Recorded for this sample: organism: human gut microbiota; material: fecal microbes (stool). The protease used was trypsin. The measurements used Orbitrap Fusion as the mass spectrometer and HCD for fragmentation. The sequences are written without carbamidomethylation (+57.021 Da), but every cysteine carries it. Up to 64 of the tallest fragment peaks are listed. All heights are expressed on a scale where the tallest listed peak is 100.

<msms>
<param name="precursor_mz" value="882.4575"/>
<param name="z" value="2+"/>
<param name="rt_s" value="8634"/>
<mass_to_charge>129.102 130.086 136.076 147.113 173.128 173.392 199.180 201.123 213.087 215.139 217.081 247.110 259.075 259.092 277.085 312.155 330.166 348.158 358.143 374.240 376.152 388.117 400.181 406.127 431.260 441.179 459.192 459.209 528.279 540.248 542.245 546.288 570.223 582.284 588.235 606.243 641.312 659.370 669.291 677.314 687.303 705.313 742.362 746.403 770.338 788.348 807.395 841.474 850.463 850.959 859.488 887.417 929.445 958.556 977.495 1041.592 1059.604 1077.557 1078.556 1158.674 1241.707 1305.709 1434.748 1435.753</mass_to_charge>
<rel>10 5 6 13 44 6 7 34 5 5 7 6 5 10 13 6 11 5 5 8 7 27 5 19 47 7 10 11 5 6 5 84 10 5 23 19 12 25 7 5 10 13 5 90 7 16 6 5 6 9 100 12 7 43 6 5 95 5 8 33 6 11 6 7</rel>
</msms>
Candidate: SLEEM[+15.9949]VTVLSIDGGGIK
Match confidence: 0.99
Modified residues: oxidation on M5; Error: -1.0 ppm; Matched intensity: 88%; Bond coverage: 13 of 16; Measured neutral mass: 1762.900 Da; Termini: one end was not made by the enzyme; Order not shown by the fragments: S1-L2, G14-I16
Interpreted peaks: y1-H2O 129.10, y1-NH3 130.09, y1 147.11, a2 173.13, b2 201.12, int(M[+15.9949]V) 247.11, int(EM[+15.9949]-H2O) 259.08, int(EE) 259.09, int(EM[+15.9949]) 277.09, b3-H2O 312.16, b3 330.17, int(M[+15.9949]VT) 348.16, int(EM[+15.9949]V-H2O) 358.14, y4 374.24, int(EM[+15.9949]V) 376.15, int(EEM[+15.9949]-H2O) 388.12, int(EEM[+15.9949]) 406.13, y5 431.26, b4 459.21, y6-H2O 528.28, b5-CH4SO 542.25, y6 546.29, b5-H2O 588.24, b5 606.24, b6-CH4SO 641.31, y7 659.37, a6 677.31, b6-H2O 687.30, b6 705.31, b7-CH4SO 742.36, y8 746.40, b7-H2O 788.35, y9-H2O 841.47, parent-CH4SO 2+ 850.46, parent-CH4SO 2+ isotope 850.96, y9 859.49, b8-H2O 887.42, y10 958.56, y11-H2O 1041.59, y11 1059.60, y12 1158.67, y13-CH4SO 1241.71, y13 1305.71, y14 1434.75, y14 isotope 1435.75